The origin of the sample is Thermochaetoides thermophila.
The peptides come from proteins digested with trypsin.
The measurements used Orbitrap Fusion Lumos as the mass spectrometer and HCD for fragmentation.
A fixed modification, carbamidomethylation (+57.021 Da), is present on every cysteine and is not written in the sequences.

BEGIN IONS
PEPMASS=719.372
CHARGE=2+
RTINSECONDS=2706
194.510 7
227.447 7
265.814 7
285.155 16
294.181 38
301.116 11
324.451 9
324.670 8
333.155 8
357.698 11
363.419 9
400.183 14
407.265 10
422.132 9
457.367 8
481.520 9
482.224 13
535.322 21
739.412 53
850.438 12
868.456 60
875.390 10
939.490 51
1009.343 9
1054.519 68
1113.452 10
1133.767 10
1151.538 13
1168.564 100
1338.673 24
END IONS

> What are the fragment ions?
- 1168.564: y10+
- 1054.519: y9+
- 868.456: y7+
- 739.412: y6+
- 939.490: y8+
- 294.181: y2+
- 1338.673: y12+
- 535.322: y4+
- 285.155: int GIN
- 400.183: int GIND
- 482.224: b5-NH3+
- 1151.538: y10-NH3+
- 850.438: y7-H2O+
- 301.116: int NDA
- 407.265: y3+
- 333.155: int GFQ

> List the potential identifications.
VGINDAEGFQLFK
Confidence in the match: very high, 99%

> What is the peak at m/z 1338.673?
Assignment for m/z 1338.673: y12+, i.e. the last 12 residues (GINDAEGFQLFK), charge 1+.

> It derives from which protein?
chitin synthase (CTHT_0030070, G0S3N9, Chaetomium thermophilum), residues 239 to 251.

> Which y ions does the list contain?
y2, y3, y4, y6, y7, y8, y9, y10 and y12.